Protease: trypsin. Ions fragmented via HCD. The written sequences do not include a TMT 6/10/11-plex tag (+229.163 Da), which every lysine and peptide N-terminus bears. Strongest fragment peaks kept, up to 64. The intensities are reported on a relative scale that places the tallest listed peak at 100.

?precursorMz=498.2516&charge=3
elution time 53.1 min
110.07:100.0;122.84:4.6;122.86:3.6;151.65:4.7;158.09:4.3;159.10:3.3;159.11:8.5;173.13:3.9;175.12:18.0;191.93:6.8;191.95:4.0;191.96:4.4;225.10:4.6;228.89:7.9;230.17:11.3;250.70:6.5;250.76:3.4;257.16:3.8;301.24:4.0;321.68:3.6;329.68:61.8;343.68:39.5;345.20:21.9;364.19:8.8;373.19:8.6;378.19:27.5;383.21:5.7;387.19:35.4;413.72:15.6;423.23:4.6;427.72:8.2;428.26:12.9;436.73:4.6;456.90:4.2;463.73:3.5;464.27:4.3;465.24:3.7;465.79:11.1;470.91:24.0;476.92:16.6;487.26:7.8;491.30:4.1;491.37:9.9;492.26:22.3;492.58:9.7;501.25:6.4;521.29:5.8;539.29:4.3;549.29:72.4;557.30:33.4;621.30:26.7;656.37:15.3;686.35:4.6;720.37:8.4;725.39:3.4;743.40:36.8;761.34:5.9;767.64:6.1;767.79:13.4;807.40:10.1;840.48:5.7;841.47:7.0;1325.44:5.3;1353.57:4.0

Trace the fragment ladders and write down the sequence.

The precursor has m/z 498.2516 and charge 3+, which gives a neutral mass of 1491.733 Da.

y series, reading in from the C-terminus, initial value water plus a proton (19.018):
y1 175.12: +156.10 = R
y 621.30: +446.18 = unidentified residues
y 720.37: +99.07 = V
y 807.40: +87.03 = S
Delta (MH+ - last y): 685.34 = unidentified residues

Series: b; read from: N-terminus; start: a proton (1.007):
b1 345.20: +344.19 = D with the terminal +229.16
b2 492.26: +147.06 = F
b3 549.29: +57.03 = G
b4 686.35: +137.06 = H

That gives DFGHSV{446.18}R; these steps do not settle the rest.

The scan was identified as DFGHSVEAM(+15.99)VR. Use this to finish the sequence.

EAM(+15.99)V weighs 446.184, for the gap of 446.18.
The whole peptide comes to 1491.734 Da, against 1491.733 measured.

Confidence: very high, 99%
Ion assignments:
110.07  imm(H)
158.09  y1-NH3
175.12  y1
225.10  int(HS)
230.17  cleaved tag
257.16  y2-NH3
343.68  b4++
345.20  b1
378.19  b5-H2O++
387.19  b5++
427.72  b6-H2O++
428.26  y4-CH4SO
436.73  b6++
463.73  y8-H2O++
464.27  a2
476.92  parent-CH4SO+++
492.26  b2
501.25  b7++
521.29  a3
549.29  b3
557.30  y5-CH4SO
621.30  y5
656.37  y6-CH4SO
686.35  b4
720.37  y6
743.40  y7-CH4SO
807.40  y7